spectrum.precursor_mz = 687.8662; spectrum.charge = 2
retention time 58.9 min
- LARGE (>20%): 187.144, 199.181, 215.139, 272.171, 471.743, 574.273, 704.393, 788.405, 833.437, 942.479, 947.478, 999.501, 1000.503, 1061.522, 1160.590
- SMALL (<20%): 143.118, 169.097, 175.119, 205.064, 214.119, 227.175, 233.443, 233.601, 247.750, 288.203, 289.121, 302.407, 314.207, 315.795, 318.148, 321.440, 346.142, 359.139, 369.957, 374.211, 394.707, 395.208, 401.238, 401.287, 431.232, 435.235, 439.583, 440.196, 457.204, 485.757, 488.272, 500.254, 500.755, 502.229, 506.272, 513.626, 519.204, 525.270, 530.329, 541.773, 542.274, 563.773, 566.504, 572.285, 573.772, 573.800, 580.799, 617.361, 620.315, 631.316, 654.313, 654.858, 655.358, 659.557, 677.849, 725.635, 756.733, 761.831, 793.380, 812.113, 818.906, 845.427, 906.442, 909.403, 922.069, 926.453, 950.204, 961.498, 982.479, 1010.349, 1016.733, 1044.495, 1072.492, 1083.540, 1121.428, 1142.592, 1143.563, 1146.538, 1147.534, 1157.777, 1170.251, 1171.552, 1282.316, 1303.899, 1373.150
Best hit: TIVNNESSEIIR (confidence 99%)
Modifications: none; Monoisotopic mass: 1373.7151 Da; Precursor error: +2.0 ppm; Intensity explained: 44%; Source protein: Uncharacterized protein (CHLRE_12g538100v5, A8IVD4); Position in protein: 157-168; Taxon: Chlamydomonas reinhardtii; Order not fixed by the main ion series: T1-I2
Peak annotations: 187.144: a2, 1160.590: y10, 1061.522: y9, 215.139: b2, 704.393: y6, 947.478: y8, 833.437: y7, 199.181: int(II-CO), 1143.563: y10-NH3, 175.119: y1, 227.175: int(II), 617.361: y5, 580.799: y10++, 1044.495: y9-NH3, 314.207: b3, 288.203: y2, 401.287: y3, 214.119: int(VN), 525.270: b5-NH3, 457.204: int(VNNE), 654.313: b6-NH3, 530.329: y4, 572.285: y10-NH3++

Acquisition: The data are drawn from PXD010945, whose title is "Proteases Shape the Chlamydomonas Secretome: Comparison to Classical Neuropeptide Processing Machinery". This sample is of Chlamydomonas reinhardtii origin. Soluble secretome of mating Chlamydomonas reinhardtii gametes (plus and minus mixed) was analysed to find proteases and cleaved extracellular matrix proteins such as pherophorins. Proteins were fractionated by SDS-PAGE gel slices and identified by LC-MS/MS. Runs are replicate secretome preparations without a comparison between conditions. Sample conditions: material: soluble secretome of mating gametes; extract: SDS-PAGE gel slice, tryptic digest. Proteolysis: trypsin. Instrument: Orbitrap Fusion.